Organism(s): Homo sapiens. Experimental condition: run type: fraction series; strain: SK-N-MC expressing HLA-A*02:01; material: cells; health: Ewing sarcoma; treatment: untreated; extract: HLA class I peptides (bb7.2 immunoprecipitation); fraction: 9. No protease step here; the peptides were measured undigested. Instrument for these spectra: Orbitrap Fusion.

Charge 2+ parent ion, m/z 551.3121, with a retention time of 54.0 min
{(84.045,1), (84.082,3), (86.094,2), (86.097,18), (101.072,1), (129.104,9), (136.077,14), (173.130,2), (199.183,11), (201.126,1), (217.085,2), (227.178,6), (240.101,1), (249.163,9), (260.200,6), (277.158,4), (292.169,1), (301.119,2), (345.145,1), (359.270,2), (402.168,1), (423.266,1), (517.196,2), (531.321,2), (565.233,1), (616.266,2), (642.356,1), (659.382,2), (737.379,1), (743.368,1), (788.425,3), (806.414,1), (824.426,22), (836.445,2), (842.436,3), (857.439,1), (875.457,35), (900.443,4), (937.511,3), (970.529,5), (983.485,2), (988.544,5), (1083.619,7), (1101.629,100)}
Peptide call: LLSEQGDVKL
Probability: 0.99
PTMs: none
Calculated mass: 1100.6077 Da
Error: +1.7 ppm
Intensity explained: 78%
Cleavages seen: 8 of 9
Peaks accounted for:
y2	260.200
y3	359.270
y5	531.321
y6	659.382
y7	788.425
y8	875.457
y9	988.544
b2	227.178
b7	743.368
b8	842.436
b9	970.529
y6-NH3	642.356
b8-H2O	824.426
a2	199.183
parent	1101.629
LS-CO internal	173.130
LS internal	201.126
SE internal	217.085
QGD internal	301.119
SEQ internal	345.145
SEQG internal	402.168
Imm-E-H2O	84.045
Imm-K-NH3	84.082
Imm-L/I	86.097
Imm-Q	101.072